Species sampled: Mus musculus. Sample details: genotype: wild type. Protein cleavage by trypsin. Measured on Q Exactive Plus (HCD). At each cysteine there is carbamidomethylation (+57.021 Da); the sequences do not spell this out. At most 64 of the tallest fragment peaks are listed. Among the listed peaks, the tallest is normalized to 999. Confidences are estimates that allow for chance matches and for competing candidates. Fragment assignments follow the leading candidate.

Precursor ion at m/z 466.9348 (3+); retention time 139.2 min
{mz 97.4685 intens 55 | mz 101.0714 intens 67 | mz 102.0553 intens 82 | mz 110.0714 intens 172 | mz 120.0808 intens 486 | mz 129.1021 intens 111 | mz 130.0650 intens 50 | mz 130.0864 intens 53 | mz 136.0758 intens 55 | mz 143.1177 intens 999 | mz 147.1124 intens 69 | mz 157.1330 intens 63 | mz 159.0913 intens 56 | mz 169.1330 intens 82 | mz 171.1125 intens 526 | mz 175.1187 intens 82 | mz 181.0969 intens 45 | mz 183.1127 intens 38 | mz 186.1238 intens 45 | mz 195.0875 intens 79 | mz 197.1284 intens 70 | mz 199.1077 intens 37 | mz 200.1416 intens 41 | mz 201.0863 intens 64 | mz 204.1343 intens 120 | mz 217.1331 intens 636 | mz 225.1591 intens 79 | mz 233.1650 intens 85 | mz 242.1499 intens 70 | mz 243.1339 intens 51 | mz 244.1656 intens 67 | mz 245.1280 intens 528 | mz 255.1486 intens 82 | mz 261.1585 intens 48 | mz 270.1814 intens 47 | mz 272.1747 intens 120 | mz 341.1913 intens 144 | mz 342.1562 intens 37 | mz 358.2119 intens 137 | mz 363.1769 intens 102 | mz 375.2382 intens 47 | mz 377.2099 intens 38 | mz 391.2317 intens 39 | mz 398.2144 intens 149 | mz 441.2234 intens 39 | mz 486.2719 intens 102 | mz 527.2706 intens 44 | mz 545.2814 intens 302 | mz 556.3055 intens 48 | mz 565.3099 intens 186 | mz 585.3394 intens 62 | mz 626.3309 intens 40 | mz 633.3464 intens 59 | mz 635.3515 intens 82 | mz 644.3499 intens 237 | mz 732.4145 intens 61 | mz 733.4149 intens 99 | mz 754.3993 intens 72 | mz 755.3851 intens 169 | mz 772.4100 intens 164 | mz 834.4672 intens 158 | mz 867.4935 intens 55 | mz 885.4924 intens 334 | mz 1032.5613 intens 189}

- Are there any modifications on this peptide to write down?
  The answer is no.

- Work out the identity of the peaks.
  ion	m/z
y1 +K	147.1124
y2 +G	204.1343
y3 +H	341.1913
y4 +G	398.2144
y5 +F	545.2814
y6 +V	644.3499
y7 +Q	772.4100
y8 +L	885.4924
y9 +F	1032.5613
y10(2+) +P	565.3099
y10(3+)	377.2099
b2 +GI	171.1125
b3 +V	270.1814
y1-H2O	129.1021
y1-NH3	130.0864
y2-H2O	186.1238
y7-NH3	755.3851
a2	143.1177
int VP-CO	169.1330
int GH	195.0875
int VP	197.1284
int PF-CO	217.1331
int FL-CO	233.1650
int LQ	242.1499
int PF	245.1280
int FL	261.1585
int FGH	342.1562
int PFL	358.2119
int VFGH	441.2234
int PFLQ	486.2719
int PFLQV	585.3394
imm(Q)	101.0714
imm(H)	110.0714
imm(F)	120.0808

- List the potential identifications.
  GIVPFLQVFGHGK, almost certain